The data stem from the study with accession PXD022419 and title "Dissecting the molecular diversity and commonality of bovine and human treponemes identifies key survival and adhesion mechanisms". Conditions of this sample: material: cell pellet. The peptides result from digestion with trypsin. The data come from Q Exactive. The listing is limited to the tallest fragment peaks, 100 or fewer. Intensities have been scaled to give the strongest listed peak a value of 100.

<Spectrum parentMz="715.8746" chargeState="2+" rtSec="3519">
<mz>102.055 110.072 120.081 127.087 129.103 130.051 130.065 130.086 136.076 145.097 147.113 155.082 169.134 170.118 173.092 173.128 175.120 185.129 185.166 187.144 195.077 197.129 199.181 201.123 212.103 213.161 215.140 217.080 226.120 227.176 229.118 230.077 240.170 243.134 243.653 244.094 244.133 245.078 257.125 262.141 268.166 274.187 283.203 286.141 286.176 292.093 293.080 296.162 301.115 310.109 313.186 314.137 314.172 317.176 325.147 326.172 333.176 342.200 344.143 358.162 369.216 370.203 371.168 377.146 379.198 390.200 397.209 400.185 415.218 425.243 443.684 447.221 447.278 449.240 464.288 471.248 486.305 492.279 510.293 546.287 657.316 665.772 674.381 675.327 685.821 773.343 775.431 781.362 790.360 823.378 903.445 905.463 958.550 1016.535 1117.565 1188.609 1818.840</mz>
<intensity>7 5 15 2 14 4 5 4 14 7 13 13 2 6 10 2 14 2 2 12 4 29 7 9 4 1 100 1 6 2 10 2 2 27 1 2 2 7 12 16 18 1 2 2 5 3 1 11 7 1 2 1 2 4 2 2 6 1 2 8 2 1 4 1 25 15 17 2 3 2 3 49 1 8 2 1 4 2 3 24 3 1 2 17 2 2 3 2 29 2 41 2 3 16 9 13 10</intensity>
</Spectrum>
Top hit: EIATLLDEVGGADK
Match confidence: 0.99
Modifications: none; Molecular formula: C61H103N15O24; Calculated monoisotopic mass: 1429.7300 Da; Bonds covered: 12 of 13; From protein: Cytoplasmic filament protein A (HMPREF9195_01618, A0AA87TEN0)
Peak labels: 102.06 (a1); 129.10 (y1-H2O); 130.09 (y1-NH3); 145.10 (AT-CO internal); 147.11 (y1); 155.08 (AT-H2O internal); 173.09 (AT internal); 185.13 (IA internal); 199.18 (LL-CO internal); 201.12 (LD-CO internal); 215.14 (a2); 217.08 (DE-CO internal); 227.18 (LL internal); 229.12 (LD internal); 243.13 (b2); 244.09 (GAD internal); 244.13 (y2-H2O); 245.08 (DE internal); 262.14 (y2); 286.14 (EVG internal); 286.18 (a3); 296.16 (b3-H2O); 301.12 (GGAD internal); 314.17 (b3); 333.18 (y3); 344.14 (DEV internal); 358.16 (LDE internal); 390.20 (y4); 397.21 (b4-H2O); 415.22 (b4); 447.22 (y5); 471.25 (LLDE internal); 510.29 (b5-H2O); 546.29 (y6); 657.32 (y7-H2O); 675.33 (y7); 790.36 (y8); 903.45 (y9); 1016.54 (y10); 1188.61 (y12)